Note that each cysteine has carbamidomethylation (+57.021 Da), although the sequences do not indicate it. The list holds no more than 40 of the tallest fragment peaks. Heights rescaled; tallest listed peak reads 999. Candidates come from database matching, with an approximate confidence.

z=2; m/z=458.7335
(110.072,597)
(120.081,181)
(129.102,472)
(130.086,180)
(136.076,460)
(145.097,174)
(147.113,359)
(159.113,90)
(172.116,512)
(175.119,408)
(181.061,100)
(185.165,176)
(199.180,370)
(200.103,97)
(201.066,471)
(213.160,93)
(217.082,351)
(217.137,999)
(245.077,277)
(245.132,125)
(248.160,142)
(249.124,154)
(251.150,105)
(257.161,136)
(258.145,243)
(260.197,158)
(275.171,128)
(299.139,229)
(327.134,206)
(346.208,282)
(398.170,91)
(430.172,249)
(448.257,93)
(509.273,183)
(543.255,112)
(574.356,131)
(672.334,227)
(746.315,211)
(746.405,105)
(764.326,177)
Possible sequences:
1. MLYYAQK - secure
Mods: none
Elemental formula: C43H65N9O11S
Monoisotopic mass: 915.4524 Da
Error: +0.0 ppm
Intensity explained: 39%
Cleavages seen: 5 of 6
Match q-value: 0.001
Neutral mass: 915.452 Da
Order not fixed by the main ion series: M1-L2
Peak annotations:
y1 +K: 147.113
y2 +Q: 275.171
y3 +A: 346.208
y4 +Y: 509.273
y5 +Y: 672.334
b2 +ML: 245.132
y1-H2O: 129.102
y1-NH3: 130.086
y2-H2O: 257.161
y2-NH3: 258.145
a2: 217.137
internal YYA: 398.170
imm. Y: 136.076

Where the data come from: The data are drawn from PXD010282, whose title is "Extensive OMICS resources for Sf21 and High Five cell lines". Organisms in this study: Spodoptera frugiperda and Trichoplusia ni. The sample: strain: Sf21; material: cells; extract: tryptic peptides, high pH reversed-phase prefractionated; method: MaxQuant Andromeda peak list, HCD FTMS. enzyme=trypsin. Fragment m/z values are singly charged equivalents where a charge could be assigned, and as recorded otherwise.